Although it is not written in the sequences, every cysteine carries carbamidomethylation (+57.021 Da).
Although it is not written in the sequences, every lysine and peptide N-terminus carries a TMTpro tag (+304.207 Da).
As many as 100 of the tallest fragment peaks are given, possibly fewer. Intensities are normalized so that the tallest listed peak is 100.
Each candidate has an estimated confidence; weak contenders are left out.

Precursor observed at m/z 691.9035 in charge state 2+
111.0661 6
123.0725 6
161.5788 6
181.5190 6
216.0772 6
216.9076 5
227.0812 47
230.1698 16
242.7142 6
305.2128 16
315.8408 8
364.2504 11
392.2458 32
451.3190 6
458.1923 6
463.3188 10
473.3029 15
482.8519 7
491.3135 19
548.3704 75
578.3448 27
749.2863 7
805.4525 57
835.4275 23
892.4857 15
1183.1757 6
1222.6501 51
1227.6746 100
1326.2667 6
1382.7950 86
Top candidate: SVSPCPK, high
Modifications: only the fixed ones
Monoisotopic mass: 1381.7885 Da
Backbone bonds with an ion: 5 of 6
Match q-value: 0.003
Taxon: Rattus norvegicus
Order taken from the database: P4-C5
Marked peaks:
mz,ion
305.2128,cleaved tag
364.2504,a1
392.2458,b1
451.3190,y1
463.3188,a2
473.3029,b2-H2O
491.3135,b2
548.3704,y2
578.3448,b3
805.4525,y4
835.4275,b5
892.4857,y5
1382.7950,parent

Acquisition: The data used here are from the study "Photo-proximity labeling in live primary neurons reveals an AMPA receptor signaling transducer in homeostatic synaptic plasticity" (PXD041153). The material is from Rattus norvegicus. Experimental condition: material: primary neurons. Cleavage enzyme: trypsin. Instrument: Orbitrap Exploris 480. Fragment peaks have been charge-reduced to 1+ wherever their charge could be determined.